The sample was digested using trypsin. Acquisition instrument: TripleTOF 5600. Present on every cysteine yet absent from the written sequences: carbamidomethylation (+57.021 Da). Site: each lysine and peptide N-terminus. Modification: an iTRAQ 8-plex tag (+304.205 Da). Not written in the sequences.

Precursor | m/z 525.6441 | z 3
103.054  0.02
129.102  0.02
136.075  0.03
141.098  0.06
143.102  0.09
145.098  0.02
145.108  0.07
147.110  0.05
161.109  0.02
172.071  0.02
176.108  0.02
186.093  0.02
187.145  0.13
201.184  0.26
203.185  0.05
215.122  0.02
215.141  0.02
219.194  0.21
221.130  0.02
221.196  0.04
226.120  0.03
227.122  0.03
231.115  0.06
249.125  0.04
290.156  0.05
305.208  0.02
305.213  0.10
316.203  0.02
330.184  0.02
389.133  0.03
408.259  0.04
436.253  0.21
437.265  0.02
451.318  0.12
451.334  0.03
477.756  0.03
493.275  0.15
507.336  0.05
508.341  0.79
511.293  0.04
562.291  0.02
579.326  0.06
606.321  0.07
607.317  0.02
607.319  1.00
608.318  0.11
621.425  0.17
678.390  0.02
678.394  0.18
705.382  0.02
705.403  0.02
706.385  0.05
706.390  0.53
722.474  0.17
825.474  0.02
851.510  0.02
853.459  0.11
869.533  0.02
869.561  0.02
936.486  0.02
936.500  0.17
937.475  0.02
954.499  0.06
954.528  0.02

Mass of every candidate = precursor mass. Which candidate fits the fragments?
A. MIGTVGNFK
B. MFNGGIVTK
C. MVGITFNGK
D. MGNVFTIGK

D

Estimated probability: 99%
Fragment matches: y1 = 451.318, y2 = 508.341, y3 = 621.425, y4 = 722.474, y5 = 869.533, b1 = 436.253, b2 = 493.275, b3 = 607.317, b4 = 706.385, b5 = 853.459, b6 = 954.499, b6-H2O = 936.486, b6-NH3 = 937.475, a1 = 408.259, a3 = 579.326, a4 = 678.390, intact tag = 305.213